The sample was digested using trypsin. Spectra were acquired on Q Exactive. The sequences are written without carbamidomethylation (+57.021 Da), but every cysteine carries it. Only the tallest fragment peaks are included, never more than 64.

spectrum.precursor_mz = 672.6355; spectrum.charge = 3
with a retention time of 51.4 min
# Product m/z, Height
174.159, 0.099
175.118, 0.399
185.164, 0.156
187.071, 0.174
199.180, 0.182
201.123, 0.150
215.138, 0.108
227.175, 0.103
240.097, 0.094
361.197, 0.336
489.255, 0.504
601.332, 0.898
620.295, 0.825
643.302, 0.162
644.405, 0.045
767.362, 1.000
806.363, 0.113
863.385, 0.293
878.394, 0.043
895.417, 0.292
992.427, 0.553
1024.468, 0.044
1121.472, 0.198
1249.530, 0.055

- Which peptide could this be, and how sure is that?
  EIRDEYGEEQFMQWR
Conf.: very strong, 99%

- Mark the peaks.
  767.362 (y5+), 620.295 (y4+), 992.427 (b8+), 489.255 (y3+), 175.118 (y1+), 361.197 (y2+), 863.385 (b7+), 895.417 (y6+), 1121.472 (b9+), 187.071 (int. GE), 643.302 (b5+), 806.363 (b6+), 215.138 (a2+), 1249.530 (b10+), 1024.468 (y7+), 878.394 (y6-NH3+)

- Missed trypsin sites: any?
  1: after R3.

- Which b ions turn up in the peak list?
  b5, b6, b7, b8, b9 and b10.

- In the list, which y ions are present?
  y1, y2, y3, y4, y5, y6 and y7.

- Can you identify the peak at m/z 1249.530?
  mz=1249.530; ion=b10+; description=the first 10 residues (EIRDEYGEEQ), charge 1+